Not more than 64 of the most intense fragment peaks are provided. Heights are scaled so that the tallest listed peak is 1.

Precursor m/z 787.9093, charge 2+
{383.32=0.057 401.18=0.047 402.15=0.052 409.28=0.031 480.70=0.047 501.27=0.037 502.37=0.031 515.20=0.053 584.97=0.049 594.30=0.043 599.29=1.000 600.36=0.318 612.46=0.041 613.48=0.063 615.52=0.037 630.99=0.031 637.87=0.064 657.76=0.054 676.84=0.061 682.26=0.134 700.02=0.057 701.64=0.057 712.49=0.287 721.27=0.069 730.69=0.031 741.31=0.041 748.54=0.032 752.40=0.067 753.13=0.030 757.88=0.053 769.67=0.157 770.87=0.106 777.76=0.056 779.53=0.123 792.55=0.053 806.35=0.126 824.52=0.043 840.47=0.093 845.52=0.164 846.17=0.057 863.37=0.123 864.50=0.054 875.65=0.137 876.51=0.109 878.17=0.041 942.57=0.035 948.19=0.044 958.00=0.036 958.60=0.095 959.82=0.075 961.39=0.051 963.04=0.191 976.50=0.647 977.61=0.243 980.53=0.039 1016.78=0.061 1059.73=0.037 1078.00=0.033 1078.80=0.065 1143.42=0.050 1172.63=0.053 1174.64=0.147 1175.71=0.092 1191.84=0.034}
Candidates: {"LADALDTYIPTPER": 0.40, "LAEALDSYIPTPER": 0.35, "something else": 0.25}
Neutral mass: 1573.804 Da
Assignments (top candidate):
{383.32=0.057 [?] 401.18=0.047 [y3] 402.15=0.052 [?] 409.28=0.031 [?] 480.70=0.047 [?] 501.27=0.037 [?] 502.37=0.031 [?] 515.20=0.053 [?] 584.97=0.049 [?] 594.30=0.043 [?] 599.29=1.000 [y5 or b6] 600.36=0.318 [?] 612.46=0.041 [?] 613.48=0.063 [?] 615.52=0.037 [?] 630.99=0.031 [?] 637.87=0.064 [?] 657.76=0.054 [?] 676.84=0.061 [?] 682.26=0.134 [b7-18] 700.02=0.057 [?] 701.64=0.057 [?] 712.49=0.287 [y6] 721.27=0.069 [?] 730.69=0.031 [?] 741.31=0.041 [?] 748.54=0.032 [?] 752.40=0.067 [?] 753.13=0.030 [?] 757.88=0.053 [?] 769.67=0.157 [?] 770.87=0.106 [?] 777.76=0.056 [?] 779.53=0.123 [?] 792.55=0.053 [?] 806.35=0.126 [?] 824.52=0.043 [?] 840.47=0.093 [?] 845.52=0.164 [b8-18] 846.17=0.057 [?] 863.37=0.123 [b8] 864.50=0.054 [b8 13C] 875.65=0.137 [y7] 876.51=0.109 [?] 878.17=0.041 [?] 942.57=0.035 [?] 948.19=0.044 [?] 958.00=0.036 [?] 958.60=0.095 [b9-18 or y8-18] 959.82=0.075 [?] 961.39=0.051 [?] 963.04=0.191 [?] 976.50=0.647 [y8] 977.61=0.243 [y8 13C] 980.53=0.039 [?] 1016.78=0.061 [?] 1059.73=0.037 [?] 1078.00=0.033 [?] 1078.80=0.065 [?] 1143.42=0.050 [?] 1172.63=0.053 [?] 1174.64=0.147 [b11] 1175.71=0.092 [b11 13C] 1191.84=0.034 [?]}

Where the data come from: Conditions of this sample: organism: Trypanosoma brucei; material: bloodstream-form cells; extract: tandem affinity purification eluate. Digestion: trypsin. Expect fragment mass errors of up to 0.5 m/z.